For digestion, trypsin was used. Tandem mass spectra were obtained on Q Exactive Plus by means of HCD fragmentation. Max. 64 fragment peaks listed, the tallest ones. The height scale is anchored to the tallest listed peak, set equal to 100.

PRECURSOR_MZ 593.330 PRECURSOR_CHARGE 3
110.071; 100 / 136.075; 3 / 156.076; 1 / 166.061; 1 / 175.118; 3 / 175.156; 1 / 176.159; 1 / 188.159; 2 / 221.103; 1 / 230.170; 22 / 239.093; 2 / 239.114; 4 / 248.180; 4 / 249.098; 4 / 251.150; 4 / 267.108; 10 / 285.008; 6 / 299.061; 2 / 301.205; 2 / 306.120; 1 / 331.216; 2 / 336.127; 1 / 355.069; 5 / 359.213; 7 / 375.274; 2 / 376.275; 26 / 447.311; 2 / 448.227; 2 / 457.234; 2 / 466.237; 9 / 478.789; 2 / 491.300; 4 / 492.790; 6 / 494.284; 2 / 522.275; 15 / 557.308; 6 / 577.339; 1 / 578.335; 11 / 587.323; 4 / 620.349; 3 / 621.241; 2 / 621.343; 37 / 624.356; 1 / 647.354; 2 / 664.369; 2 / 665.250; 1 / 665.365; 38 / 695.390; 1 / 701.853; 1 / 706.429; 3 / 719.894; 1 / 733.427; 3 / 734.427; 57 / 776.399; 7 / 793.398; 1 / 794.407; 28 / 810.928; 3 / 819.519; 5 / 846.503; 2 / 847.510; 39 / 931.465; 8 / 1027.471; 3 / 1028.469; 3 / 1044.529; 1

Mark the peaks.
110.071 is Imm-H | 136.075 is Imm-Y | 230.170 is intact tag | 239.114 is int(HE-CO) | 249.098 is int(HE-H2O) | 251.150 is int(LH) | 267.108 is int(HE) | 331.216 is a1 | 359.213 is b1 | 376.275 is y1 | 457.234 is y6-H2O^2 | 466.237 is y6^2 | 491.300 is y2 | 492.790 is b6^2 | 494.284 is a2 | 522.275 is b2 | 557.308 is b7^2 | 578.335 is y3 | 587.323 is precursor-H2O^3 | 621.343 is b3 | 647.354 is y4-H2O | 665.365 is y4 | 701.853 is b10^2 | 706.429 is a4 | 734.427 is b4 | 776.399 is y5-H2O | 794.407 is y5 | 819.519 is a5 | 847.510 is b5 | 931.465 is y6

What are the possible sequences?
[TMT6plex]-EYVLLHESSDK[TMT6plex] [firm, 99%]

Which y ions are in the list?
y1, y2, y3, y4, y5 and y6.